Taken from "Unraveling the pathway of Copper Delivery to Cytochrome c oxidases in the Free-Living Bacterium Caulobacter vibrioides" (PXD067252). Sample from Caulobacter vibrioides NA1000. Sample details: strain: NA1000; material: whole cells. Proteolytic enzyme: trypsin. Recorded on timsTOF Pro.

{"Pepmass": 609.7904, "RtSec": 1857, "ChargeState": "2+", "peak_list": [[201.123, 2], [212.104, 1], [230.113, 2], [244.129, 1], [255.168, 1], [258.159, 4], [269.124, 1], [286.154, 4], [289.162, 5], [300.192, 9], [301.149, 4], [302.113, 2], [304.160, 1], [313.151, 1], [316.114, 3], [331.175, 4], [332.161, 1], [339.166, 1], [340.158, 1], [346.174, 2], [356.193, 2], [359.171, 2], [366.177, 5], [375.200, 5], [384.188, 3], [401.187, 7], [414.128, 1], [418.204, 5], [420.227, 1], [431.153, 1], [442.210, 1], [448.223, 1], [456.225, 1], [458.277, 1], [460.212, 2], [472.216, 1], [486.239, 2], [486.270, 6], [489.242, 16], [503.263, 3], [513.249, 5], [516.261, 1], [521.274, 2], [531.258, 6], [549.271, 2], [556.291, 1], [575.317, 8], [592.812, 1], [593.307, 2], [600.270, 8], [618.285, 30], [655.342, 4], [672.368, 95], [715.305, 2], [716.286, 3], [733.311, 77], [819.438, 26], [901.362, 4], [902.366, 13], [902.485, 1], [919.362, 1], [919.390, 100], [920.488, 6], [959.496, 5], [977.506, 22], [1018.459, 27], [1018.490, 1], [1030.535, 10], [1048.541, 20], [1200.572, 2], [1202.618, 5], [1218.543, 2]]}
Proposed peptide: SLVWDEAENR (firm)
Monoisotopic mass: 1217.5677 Da; Precursor mass error: -1.2 ppm; Matched intensity: 52%; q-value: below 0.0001; Protein: Ornithine carbamoyltransferase (argF, Q9A653); Protein's organism: Caulobacter vibrioides; Measured neutral mass: 1217.566 Da; Order not fixed by the main ion series: S1-L2, N9-R10
Peak annotations: y2 (289.16), y3 (418.20), y4 (489.24), y5 (618.29), y6 (733.31), y7 (919.39), y8 (1018.46), b2 (201.12), b3 (300.19), b4 (486.27), y4-NH3 (472.22), y5-H2O (600.27), y6-H2O (715.31), y6-NH3 (716.29), y7-NH3 (902.37), a4 (458.28), int(VW-CO) (258.16), int(VW) (286.15), int(WD) (302.11), int(DEA) (316.11), int(WDE) (431.15)